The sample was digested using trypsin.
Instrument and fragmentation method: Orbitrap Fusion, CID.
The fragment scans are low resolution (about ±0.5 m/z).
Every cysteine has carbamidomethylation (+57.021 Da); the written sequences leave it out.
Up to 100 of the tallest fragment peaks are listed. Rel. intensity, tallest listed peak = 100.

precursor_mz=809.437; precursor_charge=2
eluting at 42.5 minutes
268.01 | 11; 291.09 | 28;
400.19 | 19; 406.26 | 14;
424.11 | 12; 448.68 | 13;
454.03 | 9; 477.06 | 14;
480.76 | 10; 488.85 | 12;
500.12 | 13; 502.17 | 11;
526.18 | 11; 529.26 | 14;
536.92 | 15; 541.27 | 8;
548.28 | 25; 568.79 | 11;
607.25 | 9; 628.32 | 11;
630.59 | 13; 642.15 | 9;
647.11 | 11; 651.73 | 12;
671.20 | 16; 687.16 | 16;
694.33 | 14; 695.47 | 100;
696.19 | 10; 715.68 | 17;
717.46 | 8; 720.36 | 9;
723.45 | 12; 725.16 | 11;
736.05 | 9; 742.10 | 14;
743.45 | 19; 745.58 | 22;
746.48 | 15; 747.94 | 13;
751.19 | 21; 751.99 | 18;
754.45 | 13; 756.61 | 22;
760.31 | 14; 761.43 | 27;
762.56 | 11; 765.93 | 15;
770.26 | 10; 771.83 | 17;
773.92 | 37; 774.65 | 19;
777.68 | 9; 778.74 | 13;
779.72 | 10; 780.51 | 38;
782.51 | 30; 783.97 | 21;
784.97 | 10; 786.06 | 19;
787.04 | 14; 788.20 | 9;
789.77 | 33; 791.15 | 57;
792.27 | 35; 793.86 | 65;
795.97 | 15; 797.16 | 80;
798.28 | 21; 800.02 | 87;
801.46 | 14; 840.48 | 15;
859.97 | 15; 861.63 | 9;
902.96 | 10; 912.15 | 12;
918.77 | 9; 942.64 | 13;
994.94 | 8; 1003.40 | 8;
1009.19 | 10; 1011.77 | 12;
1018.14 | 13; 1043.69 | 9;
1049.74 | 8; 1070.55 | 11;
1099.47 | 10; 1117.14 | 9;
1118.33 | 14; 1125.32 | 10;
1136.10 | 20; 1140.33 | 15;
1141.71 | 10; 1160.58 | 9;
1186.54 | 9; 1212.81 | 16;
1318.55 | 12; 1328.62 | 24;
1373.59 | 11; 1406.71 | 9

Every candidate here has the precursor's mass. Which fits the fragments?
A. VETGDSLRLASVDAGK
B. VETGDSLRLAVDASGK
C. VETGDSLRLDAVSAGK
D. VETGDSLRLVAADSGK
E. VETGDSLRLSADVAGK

Candidate D. Count of matched b and y ions: 7 for A, 9 for B, 6 for C, 14 for D and 7 for E.

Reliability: 99%
Interpreted peaks: 291.09 = y3, 406.26 = y4, 477.06 = y5, 502.17 = b5, 548.28 = y6, 695.47 = y14^2, 760.31 = y8, 800.02 = precursor-H2O^2, 840.48 = b8-H2O, 1070.55 = b10, 1141.71 = b11, 1212.81 = b12